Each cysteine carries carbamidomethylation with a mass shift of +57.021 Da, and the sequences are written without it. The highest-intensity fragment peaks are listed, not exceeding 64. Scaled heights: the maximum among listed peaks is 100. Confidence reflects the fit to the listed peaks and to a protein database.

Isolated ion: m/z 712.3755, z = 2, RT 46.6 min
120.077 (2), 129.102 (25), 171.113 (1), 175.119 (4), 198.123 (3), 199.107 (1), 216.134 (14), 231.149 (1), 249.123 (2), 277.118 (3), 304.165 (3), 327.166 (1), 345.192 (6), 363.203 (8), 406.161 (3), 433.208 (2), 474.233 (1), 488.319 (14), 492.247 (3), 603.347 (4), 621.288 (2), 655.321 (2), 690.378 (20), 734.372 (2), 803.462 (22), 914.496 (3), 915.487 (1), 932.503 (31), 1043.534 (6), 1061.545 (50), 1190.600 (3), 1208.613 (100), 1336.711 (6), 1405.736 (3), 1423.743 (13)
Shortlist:
1. SKFEELSDSLIR	0.99
Molecular formula: C62H102N16O22 | Calculated monoisotopic mass: 1422.7355 Da | Mass error: +0.7 ppm | Explained intensity: 89% | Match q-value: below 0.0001
Fragment assignments:
  175.119 y1
  488.319 y4
  603.347 y5
  690.378 y6
  803.462 y7
  932.503 y8
  1061.545 y9
  1208.613 y10
  1336.711 y11
  216.134 b2
  363.203 b3
  492.247 b4
  621.288 b5
  734.372 b6
  914.496 y8-H2O
  1043.534 y9-H2O
  1190.600 y10-H2O
  198.123 b2-H2O
  199.107 b2-NH3
  345.192 b3-H2O
  474.233 b4-H2O
  1423.743 prec
  249.123 internal FE-CO
  277.118 internal FE
  406.161 internal FEE

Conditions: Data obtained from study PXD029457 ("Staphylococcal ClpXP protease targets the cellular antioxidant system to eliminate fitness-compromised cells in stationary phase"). The biological source of the sample is Staphylococcus aureus. Proteins were subjected to digestion with trypsin. MS instrument: Orbitrap Fusion Lumos.